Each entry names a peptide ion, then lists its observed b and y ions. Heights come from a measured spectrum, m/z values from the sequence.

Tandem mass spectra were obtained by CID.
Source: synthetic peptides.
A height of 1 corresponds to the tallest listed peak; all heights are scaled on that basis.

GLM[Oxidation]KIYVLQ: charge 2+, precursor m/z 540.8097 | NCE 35
934.543;1.00 [b8+]
821.459;0.74 [b7+]
260.160;0.47 [y2+]
722.391;0.43 [b6+]
455.757;0.42 [y7++]
522.292;0.29 [y4+]
359.229;0.25 [y3+]
559.327;0.23 [b5+]
910.507;0.19 [y7+]
763.471;0.16 [y6+]
467.775;0.11 [b8++]
446.243;0.09 [b4+]
318.148;0.07 [b3+]
635.376;0.06 [y5+]
171.113;0.03 [b2+]
411.233;0.01 [b7++]

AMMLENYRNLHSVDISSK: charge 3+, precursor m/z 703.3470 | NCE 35
953.478;1.00 [y16++]
837.890;0.76 [b14++]
887.958;0.54 [y15++]
831.416;0.41 [y14++]
434.261;0.35 [y4+]
735.388;0.31 [y7+]
687.326;0.30 [b11++]
766.894;0.28 [y13++]
872.447;0.20 [y8+]
628.341;0.14 [y11++]
648.356;0.10 [y6+]
730.842;0.10 [b12++]
1236.586;0.10 [b10+]
436.727;0.09 [y8++]
618.797;0.09 [b10++]
981.464;0.09 [b17++]
780.377;0.08 [b13++]
690.295;0.07 [b6+]
894.432;0.07 [b15++]
549.288;0.05 [y5+]
562.255;0.05 [b9++]
853.358;0.05 [b7+]
937.948;0.05 [b16++]
1123.502;0.05 [b9+]
334.125;0.04 [b3+]
505.233;0.04 [b8++]
1099.574;0.04 [y10+]
321.177;0.03 [y3+]
447.209;0.03 [b4+]
493.269;0.03 [y9++]
576.252;0.03 [b5+]
985.531;0.03 [y9+]
1009.459;0.03 [b8+]
203.085;0.02 [b2+]
234.145;0.02 [y2+]
275.148;0.02 [y5++]
368.198;0.01 [y7++]
550.291;0.01 [y10++]
1018.998;0.01 [y17++]

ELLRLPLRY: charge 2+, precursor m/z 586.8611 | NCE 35
496.324;1.00 [b8++]
522.340;0.76 [y8++]
548.319;0.45 [y4+]
661.403;0.30 [y5+]
835.540;0.18 [b7+]
512.319;0.15 [b4+]
465.798;0.09 [y7++]
625.403;0.09 [b5+]
817.504;0.09 [y6+]
243.134;0.06 [b2+]
338.182;0.06 [y2+]
409.256;0.03 [y6++]

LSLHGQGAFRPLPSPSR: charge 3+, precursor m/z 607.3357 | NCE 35
685.370;1.00 [y13++]
753.900;0.35 [y14++]
528.801;0.12 [y9++]
656.860;0.12 [y12++]
592.830;0.11 [y11++]
810.442;0.11 [y15++]
534.291;0.09 [b10++]
543.289;0.06 [y5+]
451.266;0.05 [b4+]
564.320;0.04 [y10++]
853.958;0.04 [y16++]
639.359;0.03 [b12++]
636.346;0.02 [b6+]
731.402;0.02 [b14++]
823.444;0.02 [b16++]
377.216;0.01 [y7++]
508.288;0.01 [b5+]

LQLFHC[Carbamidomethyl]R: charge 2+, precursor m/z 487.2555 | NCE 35
732.361;1.00 [y5+]
619.277;0.51 [y4+]
242.150;0.43 [b2+]
472.209;0.32 [y3+]
355.234;0.18 [b3+]
335.150;0.16 [y2+]
366.684;0.14 [y5++]
430.713;0.13 [y6++]
639.361;0.10 [b5+]
175.119;0.03 [y1+]
799.392;0.03 [b6+]
310.142;0.02 [y4++]
502.302;0.02 [b4+]
860.420;0.02 [y6+]
400.200;0.01 [b6++]

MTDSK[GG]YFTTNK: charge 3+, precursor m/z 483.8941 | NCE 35
659.817;1.00 [y10++]
610.320;0.93 [y5+]
463.251;0.91 [y4+]
609.293;0.62 [y9++]
420.681;0.20 [b6++]
551.780;0.20 [y8++]
233.095;0.18 [b2+]
773.383;0.18 [y6+]
305.663;0.17 [y5++]
362.203;0.17 [y3+]
387.195;0.11 [y6++]
494.216;0.10 [b7++]
840.356;0.10 [b6+]
435.154;0.09 [b4+]
348.122;0.08 [b3+]
677.292;0.08 [b5+]
652.285;0.07 [b10++]
339.150;0.06 [b5++]
508.264;0.05 [y7++]
544.740;0.05 [b8++]
261.156;0.04 [y2+]
595.263;0.04 [b9++]
232.129;0.03 [y4++]
181.605;0.01 [y3++]
987.424;0.01 [b7+]

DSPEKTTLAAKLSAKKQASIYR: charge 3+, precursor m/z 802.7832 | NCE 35
925.547;1.00 [y17++]
989.594;0.44 [y18++]
865.489;0.39 [y7+]
875.023;0.33 [y16++]
737.394;0.30 [y6+]
767.957;0.28 [y14++]
1102.642;0.22 [y20++]
1054.115;0.17 [y19++]
824.499;0.15 [y15++]
993.584;0.15 [y8+]
1151.653;0.15 [y10+]
696.920;0.13 [y12++]
771.430;0.13 [b15++]
632.872;0.11 [y11++]
732.438;0.11 [y13++]
609.336;0.09 [y5+]
835.478;0.09 [b16++]
1116.615;0.09 [b21++]
1064.621;0.07 [y9+]
1264.737;0.07 [y11+]
538.298;0.06 [y4+]
497.296;0.04 [y8++]
557.257;0.04 [b5+]
576.330;0.04 [y10++]
628.348;0.04 [b12++]
658.304;0.04 [b6+]
671.864;0.04 [b13++]
872.436;0.04 [b8+]
899.507;0.04 [b17++]
935.026;0.04 [b18++]
1014.510;0.04 [b10+]
429.162;0.02 [b4+]
433.248;0.02 [y7++]
532.814;0.02 [y9++]
978.542;0.02 [b19++]

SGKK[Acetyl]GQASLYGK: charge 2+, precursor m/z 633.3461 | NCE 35
823.431;1.00 [y8+]
993.536;0.64 [y9+]
561.319;0.51 [y10++]
443.261;0.45 [b4+]
367.198;0.35 [y3+]
1062.558;0.33 [b10+]
899.495;0.24 [b9+]
567.314;0.21 [y5+]
204.134;0.16 [y2+]
589.830;0.13 [y11++]
699.378;0.12 [b7+]
1119.579;0.12 [b11+]
480.282;0.11 [y4+]
500.283;0.09 [b5+]
786.410;0.07 [b8+]
273.156;0.06 [b3+]
766.409;0.06 [y7+]
531.783;0.05 [b10++]
638.351;0.05 [y6+]
560.293;0.04 [b11++]
628.341;0.03 [b6+]
497.272;0.02 [y9++]
383.708;0.01 [y7++]
412.219;0.01 [y8++]

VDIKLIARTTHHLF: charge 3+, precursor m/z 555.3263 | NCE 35
693.404;1.00 [b12++]
624.875;0.78 [b11++]
725.438;0.49 [y12++]
668.896;0.47 [y11++]
604.849;0.35 [y10++]
505.821;0.21 [b9++]
782.952;0.19 [y13++]
491.764;0.16 [y8++]
749.946;0.13 [b13++]
279.170;0.09 [y2+]
416.229;0.09 [y3+]
456.282;0.09 [b4+]
548.307;0.06 [y9++]
654.336;0.06 [y5+]
215.103;0.04 [b2+]
455.298;0.04 [b8++]
569.366;0.04 [b5+]
682.450;0.04 [b6+]
328.187;0.03 [b3+]
755.383;0.03 [y6+]
277.148;0.01 [y4++]
341.729;0.01 [b6++]
753.487;0.01 [b7+]

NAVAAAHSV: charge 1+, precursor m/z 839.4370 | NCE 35
635.326;1.00 [b7+]
722.358;0.87 [b8+]
342.177;0.24 [y3+]
555.289;0.18 [y6+]
498.267;0.16 [b6+]
484.251;0.13 [y5+]
654.357;0.09 [y7+]
413.214;0.08 [y4+]
427.230;0.08 [b5+]
725.394;0.04 [y8+]
356.193;0.02 [b4+]

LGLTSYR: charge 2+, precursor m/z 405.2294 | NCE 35
526.262;1.00 [y4+]
639.346;0.52 [y5+]
425.214;0.41 [y3+]
696.367;0.39 [y6+]
320.177;0.30 [y5++]
284.197;0.24 [b3+]
171.113;0.18 [b2+]
385.245;0.14 [b4+]
338.182;0.08 [y2+]
175.119;0.02 [y1+]
472.277;0.02 [b5+]

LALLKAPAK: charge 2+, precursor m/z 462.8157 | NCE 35
370.755;1.00 [y7++]
406.274;0.44 [y8++]
627.419;0.38 [y6+]
514.335;0.35 [y5+]
740.503;0.31 [y7+]
298.213;0.26 [b3+]
386.240;0.25 [y4+]
185.128;0.22 [b2+]
778.519;0.15 [b8+]
411.297;0.12 [b4+]
315.203;0.10 [y3+]
610.429;0.10 [b6+]
147.113;0.09 [y1+]
539.392;0.05 [b5+]
811.540;0.04 [y8+]
218.150;0.02 [y2+]
314.213;0.02 [y6++]
389.763;0.02 [b8++]
707.481;0.02 [b7+]